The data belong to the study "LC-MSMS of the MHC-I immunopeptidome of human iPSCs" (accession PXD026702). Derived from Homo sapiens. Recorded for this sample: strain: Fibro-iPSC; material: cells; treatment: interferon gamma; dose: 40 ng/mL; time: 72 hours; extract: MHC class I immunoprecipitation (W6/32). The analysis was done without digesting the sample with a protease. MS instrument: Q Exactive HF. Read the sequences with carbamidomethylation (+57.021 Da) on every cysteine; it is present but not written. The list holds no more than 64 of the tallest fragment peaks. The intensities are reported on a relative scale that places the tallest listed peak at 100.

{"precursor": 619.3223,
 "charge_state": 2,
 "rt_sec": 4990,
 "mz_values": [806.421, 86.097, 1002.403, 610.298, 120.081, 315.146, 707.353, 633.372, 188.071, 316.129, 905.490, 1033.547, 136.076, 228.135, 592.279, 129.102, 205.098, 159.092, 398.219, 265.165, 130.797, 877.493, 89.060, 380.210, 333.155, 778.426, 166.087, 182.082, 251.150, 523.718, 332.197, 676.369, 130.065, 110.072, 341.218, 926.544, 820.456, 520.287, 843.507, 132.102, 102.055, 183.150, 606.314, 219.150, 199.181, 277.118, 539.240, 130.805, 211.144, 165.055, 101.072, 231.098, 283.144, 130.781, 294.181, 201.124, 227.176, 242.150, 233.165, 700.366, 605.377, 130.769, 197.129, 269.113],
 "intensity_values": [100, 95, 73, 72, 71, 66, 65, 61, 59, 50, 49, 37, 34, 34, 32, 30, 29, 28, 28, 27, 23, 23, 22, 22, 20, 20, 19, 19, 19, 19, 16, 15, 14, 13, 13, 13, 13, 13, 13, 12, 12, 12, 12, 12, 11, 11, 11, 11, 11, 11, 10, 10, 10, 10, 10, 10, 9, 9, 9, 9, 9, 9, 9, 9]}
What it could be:
- HLFPDPVVQW	secure, 99%
Modifications: none | Theoretical neutral mass: 1236.6291 Da | Mass error: +0.7 ppm | Intensity explained: 53% | Measured neutral mass: 1236.630 Da | Stretches of unproven order: H1-L2, P4-D5
Explained peaks: 205.098 (y1+); 333.155 (y2+); 251.150 (b2+); 398.219 (b3+); 610.298 (b5+); 707.353 (b6+); 806.421 (b7+); 905.490 (b8+); 1033.547 (b9+); 315.146 (y2-H2O+); 316.129 (y2-NH3+); 380.210 (b3-H2O+); 778.426 (a7+); 877.493 (a8+); 197.129 (int(PV)); 228.135 (int(VQ)); 86.097 (imm(L/I)); 101.072 (imm(Q)); 110.072 (imm(H)); 120.081 (imm(F)); 159.092 (imm(W))